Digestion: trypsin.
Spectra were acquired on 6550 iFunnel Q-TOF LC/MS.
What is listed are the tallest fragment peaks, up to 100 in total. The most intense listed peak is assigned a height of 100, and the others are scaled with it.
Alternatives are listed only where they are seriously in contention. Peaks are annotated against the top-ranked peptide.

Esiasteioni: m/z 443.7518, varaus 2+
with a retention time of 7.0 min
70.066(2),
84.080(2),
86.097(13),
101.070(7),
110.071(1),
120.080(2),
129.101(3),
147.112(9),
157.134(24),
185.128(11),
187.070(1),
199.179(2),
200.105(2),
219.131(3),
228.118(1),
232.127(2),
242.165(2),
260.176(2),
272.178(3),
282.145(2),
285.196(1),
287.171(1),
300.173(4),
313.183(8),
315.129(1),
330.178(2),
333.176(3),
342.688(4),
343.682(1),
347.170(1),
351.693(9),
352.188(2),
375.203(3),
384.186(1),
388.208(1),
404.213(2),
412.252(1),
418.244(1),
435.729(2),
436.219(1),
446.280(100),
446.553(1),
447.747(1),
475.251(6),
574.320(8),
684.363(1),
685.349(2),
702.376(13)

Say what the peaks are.
147.112 -> y1, 333.176 -> y3, 404.213 -> y4, 475.251 -> y5, 574.320 -> y6, 702.376 -> y7, 351.693 -> y7^2, 185.128 -> b2, 313.183 -> b3, 412.252 -> b4, 129.101 -> y1-18, 684.363 -> y7-18, 685.349 -> y7-17, 342.688 -> y7-18^2, 157.134 -> a2, 187.070 -> int GE, 200.105 -> int AAG, 84.080 -> imm. K-17, 86.097 -> imm. L/I, 101.070 -> imm. Q

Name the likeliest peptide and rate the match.
AIQVAAGEK
Est. probability: 99%

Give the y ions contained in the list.
y1, y3, y4, y5, y6 and y7.

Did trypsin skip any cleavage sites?
The peptide contains none.

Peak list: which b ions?
b2, b3 and b4.